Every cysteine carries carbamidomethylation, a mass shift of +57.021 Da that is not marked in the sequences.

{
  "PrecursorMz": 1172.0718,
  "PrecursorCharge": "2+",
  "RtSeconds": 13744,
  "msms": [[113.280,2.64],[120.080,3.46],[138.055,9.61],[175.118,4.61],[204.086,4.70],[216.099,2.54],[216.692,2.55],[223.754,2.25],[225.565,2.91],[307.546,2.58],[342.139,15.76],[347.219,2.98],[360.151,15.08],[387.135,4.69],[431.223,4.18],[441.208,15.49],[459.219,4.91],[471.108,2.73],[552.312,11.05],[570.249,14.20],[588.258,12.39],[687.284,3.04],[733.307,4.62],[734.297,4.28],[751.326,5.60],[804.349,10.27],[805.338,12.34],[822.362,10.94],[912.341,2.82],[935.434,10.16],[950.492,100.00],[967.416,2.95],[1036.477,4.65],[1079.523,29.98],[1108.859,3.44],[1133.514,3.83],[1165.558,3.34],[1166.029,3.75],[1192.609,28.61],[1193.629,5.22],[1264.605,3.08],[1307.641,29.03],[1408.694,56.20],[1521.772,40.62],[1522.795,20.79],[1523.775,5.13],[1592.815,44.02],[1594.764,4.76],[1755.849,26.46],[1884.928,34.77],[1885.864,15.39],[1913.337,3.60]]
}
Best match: SGNTVEYALTDLEPATEYTLR (99%)
Mass error: +0.5 ppm | Bonds covered: 12 of 20 | Protein match: Tenascin (TNC, P24821)
Explained peaks: 175.118 [y1+], 552.312 [y4+], 950.492 [y8+], 1079.523 [y9+], 1192.609 [y10+], 1307.641 [y11+], 1408.694 [y12+], 1521.772 [y13+], 1592.815 [y14+], 1755.849 [y15+], 1884.928 [y16+], 360.151 [b4+], 459.219 [b5+], 588.258 [b6+], 751.326 [b7+], 822.362 [b8+], 935.434 [b9+], 1036.477 [b10+], 1264.605 [b12+], 342.139 [b4-H2O+], 441.208 [b5-H2O+], 570.249 [b6-H2O+], 733.307 [b7-H2O+], 734.297 [b7-NH3+], 804.349 [b8-H2O+], 805.338 [b8-NH3+], 1133.514 [b11-H2O+], 431.223 [a5+], 216.099 [internal NT]

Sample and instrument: The sample was sourced from Homo sapiens. Conditions of this sample: fraction: 03. Which fragmentation method? HCD.